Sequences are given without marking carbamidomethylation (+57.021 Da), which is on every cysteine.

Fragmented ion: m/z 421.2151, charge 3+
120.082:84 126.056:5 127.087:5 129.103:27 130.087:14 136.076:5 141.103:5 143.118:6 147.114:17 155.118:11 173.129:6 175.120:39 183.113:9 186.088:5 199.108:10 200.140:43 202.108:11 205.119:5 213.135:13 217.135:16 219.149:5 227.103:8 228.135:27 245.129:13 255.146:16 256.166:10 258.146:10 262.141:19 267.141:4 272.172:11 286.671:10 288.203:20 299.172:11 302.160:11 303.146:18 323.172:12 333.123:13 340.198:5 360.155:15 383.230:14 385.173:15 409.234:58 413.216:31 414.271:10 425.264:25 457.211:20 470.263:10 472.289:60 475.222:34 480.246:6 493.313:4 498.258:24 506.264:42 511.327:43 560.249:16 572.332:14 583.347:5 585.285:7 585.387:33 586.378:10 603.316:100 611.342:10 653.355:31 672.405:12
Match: NIANM(ox)VPPFDK (0.99)
PTMs: oxidation on M5
Mass error: +4.9 ppm
Intensity explained: 41%
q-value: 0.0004
Observed mass: 1260.623 Da
Order not fixed by the main ion series: N1-I2, P8-F9
Interpreted peaks:
120.082 84 F immonium
126.056 5 ?
127.087 5 ?
129.103 27 y(1)-H2O
130.087 14 y(1)-NH3
136.076 5 ?
141.103 5 ?
143.118 6 ?
147.114 17 y(1)
155.118 11 ?
173.129 6 ?
175.120 39 ?
183.113 9 ?
186.088 5 ?
199.108 10 ?
200.140 43 a(2)
202.108 11 ?
205.119 5 ?
213.135 13 ?
217.135 16 ?
219.149 5 ?
227.103 8 ?
228.135 27 b(2)
245.129 13 ?
255.146 16 ?
256.166 10 ?
258.146 10 ?
262.141 19 y(2)
267.141 4 ?
272.172 11 ?
286.671 10 ?
288.203 20 ?
299.172 11 b(3)
302.160 11 y(5) 2+
303.146 18 ?
323.172 12 ?
333.123 13 internal ANM(ox)
340.198 5 ?
360.155 15 internal PFD
383.230 14 ?
385.173 15 ?
409.234 58 ?
413.216 31 b(4)
414.271 10 ?
425.264 25 ?
457.211 20 internal PPFD
470.263 10 ?
472.289 60 ?
475.222 34 ?
480.246 6 ?
493.313 4 ?
498.258 24 ?
506.264 42 y(4)
511.327 43 ?
560.249 16 b(5)
572.332 14 ?
583.347 5 ?
585.285 7 ?
585.387 33 ?
586.378 10 ?
603.316 100 y(5)
611.342 10 ?
653.355 31 ?
672.405 12 ?

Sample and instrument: The sample was prepared from Arabidopsis thaliana. Recorded for this sample: strain: Col-0; genotype: wild type; material: seedlings (cotyledons); treatment: none (no lincomycin); time: 6 days after sowing; extract: soluble protein fraction. The sample was digested using trypsin. Instrument used: Q Exactive.